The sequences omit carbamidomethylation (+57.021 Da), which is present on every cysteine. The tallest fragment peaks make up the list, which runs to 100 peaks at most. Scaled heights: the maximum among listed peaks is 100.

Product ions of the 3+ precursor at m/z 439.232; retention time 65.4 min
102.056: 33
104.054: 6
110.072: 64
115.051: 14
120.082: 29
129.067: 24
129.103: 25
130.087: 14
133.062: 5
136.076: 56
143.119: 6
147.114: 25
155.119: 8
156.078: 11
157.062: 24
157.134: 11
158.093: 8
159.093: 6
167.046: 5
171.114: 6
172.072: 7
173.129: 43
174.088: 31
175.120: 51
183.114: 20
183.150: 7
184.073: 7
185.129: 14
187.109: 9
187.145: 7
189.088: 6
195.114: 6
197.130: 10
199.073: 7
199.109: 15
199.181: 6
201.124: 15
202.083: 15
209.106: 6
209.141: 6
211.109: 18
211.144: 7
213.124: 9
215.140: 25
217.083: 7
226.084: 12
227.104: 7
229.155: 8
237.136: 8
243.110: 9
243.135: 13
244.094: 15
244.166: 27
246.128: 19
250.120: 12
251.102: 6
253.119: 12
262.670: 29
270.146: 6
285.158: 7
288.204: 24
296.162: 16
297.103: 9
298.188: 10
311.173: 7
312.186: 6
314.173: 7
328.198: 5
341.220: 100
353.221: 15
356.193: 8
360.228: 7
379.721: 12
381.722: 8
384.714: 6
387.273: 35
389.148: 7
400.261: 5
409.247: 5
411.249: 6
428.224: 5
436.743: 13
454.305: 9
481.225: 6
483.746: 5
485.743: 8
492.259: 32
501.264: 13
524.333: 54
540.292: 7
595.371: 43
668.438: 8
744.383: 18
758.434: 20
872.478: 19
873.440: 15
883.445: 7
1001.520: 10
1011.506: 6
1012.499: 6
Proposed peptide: NSLENYAHVLR
Confidence in the match: very high, 99%
Formula: C57H90N18O18
Backbone bonds with an ion: 9 of 10
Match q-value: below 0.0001
Residues the ladder does not order: N1-S2
Assignments:
imm. H: 110.072
imm. Y: 136.076
y_4: 524.333
y_1: 175.120
y_5: 595.371
y_3: 387.273
imm. E: 102.056
y_8-H2O²⁺: 492.259
a_2: 174.088
y_4²⁺: 262.670
y_2: 288.204
y_6: 758.434
y_7: 872.478
b_2: 202.083
y_7²⁺: 436.743
y_8²⁺: 501.264
y_6²⁺: 379.721
y_5²⁺: 298.188
y_8: 1001.520
y_1-NH3: 158.093
b_2-H2O: 184.073

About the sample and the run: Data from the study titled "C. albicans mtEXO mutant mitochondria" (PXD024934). The sample originates from Candida albicans. Experimental condition: material: isolated mitochondria; extract: FASP trypsin digest. The peptides come from proteins digested with trypsin. For these measurements the instrument was LTQ Orbitrap Elite and fragmentation was done by HCD.